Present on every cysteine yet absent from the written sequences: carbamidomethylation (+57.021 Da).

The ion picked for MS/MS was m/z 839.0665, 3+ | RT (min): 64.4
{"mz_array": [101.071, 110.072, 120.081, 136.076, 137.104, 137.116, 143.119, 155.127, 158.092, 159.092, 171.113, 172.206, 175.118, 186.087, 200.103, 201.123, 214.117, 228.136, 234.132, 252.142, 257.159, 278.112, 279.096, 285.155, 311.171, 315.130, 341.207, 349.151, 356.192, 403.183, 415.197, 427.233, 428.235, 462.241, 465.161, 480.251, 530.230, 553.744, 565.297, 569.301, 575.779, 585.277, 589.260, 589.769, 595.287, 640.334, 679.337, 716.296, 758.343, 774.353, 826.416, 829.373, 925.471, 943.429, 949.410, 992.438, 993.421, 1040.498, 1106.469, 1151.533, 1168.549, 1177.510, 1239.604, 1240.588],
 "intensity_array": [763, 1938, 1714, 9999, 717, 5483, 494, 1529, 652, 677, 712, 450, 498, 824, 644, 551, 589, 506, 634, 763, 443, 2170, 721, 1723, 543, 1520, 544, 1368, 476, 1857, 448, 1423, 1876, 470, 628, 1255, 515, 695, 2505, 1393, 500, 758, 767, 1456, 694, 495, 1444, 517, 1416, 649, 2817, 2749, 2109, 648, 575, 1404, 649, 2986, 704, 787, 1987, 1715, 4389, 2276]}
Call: LDK[Label:13C(6)15N(2)]DDYAYNAVAQDVFNHSWK[Label:13C(6)15N(2)], probability 0.99
Explained intensity: 80% | Bond coverage: 17 of 20 | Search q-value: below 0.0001 | Residues whose order the peaks leave open: L1-D4
Marked peaks: 101.07 -> imm Q, 110.07 -> imm H, 120.08 -> imm F, 136.08 -> imm Y, 137.12 -> y1-H2O+, 143.12 -> internal AV-CO, 155.13 -> y1+, 158.09 -> internal NA-CO, 159.09 -> imm W, 171.11 -> internal AV, 186.09 -> internal NA, 200.10 -> internal AQ, 201.12 -> a2+, 252.14 -> internal DK[Label:13C(6)15N(2)], 278.11 -> internal YN, 279.10 -> internal DY, 285.16 -> internal NAV, 315.13 -> internal AQD, 341.21 -> y2+, 349.15 -> internal AYN, 356.19 -> internal NAVA, 415.20 -> b7++, 428.24 -> y3+, 462.24 -> b4-H2O+, 465.16 -> internal DDYA, 480.25 -> b4+, 530.23 -> internal K[Label:13C(6)15N(2)]DDY, 553.74 -> b9++, 565.30 -> y4+, 575.78 -> y9-H2O++, 589.26 -> b10++, 595.29 -> b5+, 679.34 -> y5+, 758.34 -> b6+, 826.42 -> y6+, 829.37 -> b7+, 925.47 -> y7+, 992.44 -> b8+, 1040.50 -> y8+, 1106.47 -> b9+, 1151.53 -> y9-NH3+, 1168.55 -> y9+, 1177.51 -> b10+, 1239.60 -> y10+

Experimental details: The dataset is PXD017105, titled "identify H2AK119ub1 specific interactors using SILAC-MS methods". Source organism: Homo sapiens. Experimental condition: strain: HEK293T; material: nuclear extract pull-down; extract: mononucleosome pull-down, in-gel digest; bait: H2AK119ub1 mononucleosome and unmodified H2A mononucleosome mixed. Proteins were subjected to digestion with trypsin. The spectra come from Q Exactive, and fragmentation was by HCD.